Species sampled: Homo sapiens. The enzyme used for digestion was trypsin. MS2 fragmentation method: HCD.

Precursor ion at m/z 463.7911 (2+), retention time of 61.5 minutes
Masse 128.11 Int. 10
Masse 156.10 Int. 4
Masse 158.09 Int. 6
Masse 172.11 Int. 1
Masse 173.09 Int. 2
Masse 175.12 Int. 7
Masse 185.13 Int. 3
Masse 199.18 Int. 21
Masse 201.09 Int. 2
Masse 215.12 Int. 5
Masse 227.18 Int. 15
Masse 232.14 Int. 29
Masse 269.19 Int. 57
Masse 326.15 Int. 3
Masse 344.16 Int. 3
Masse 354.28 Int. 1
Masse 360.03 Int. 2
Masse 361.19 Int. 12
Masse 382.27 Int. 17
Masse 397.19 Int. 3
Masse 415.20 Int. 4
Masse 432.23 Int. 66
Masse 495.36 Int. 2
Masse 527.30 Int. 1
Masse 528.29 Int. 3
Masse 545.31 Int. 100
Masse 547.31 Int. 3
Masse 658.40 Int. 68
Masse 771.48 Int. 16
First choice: (+42.01)-IILLAEGR (0.99)
Calculated monoisotopic mass: 925.5597 Da; Intensity explained: 97%; Bonds covered: 7 of 7; Taxon: Homo sapiens; Order taken from the database: none
Fragment assignments: 128.11 is a1 | 156.10 is b1 | 158.09 is y1-NH3 | 173.09 is AE-CO internal | 175.12 is y1 | 185.13 is LA internal | 199.18 is IL-CO internal | 201.09 is AE internal | 215.12 is y2-NH3 | 227.18 is IL internal | 232.14 is y2 | 269.19 is b2 | 344.16 is y3-NH3 | 354.28 is a3 | 361.19 is y3 | 382.27 is b3 | 415.20 is y4-NH3 | 432.23 is y4 | 495.36 is b4 | 527.30 is y5-H2O | 528.29 is y5-NH3 | 545.31 is y5 | 658.40 is y6 | 771.48 is y7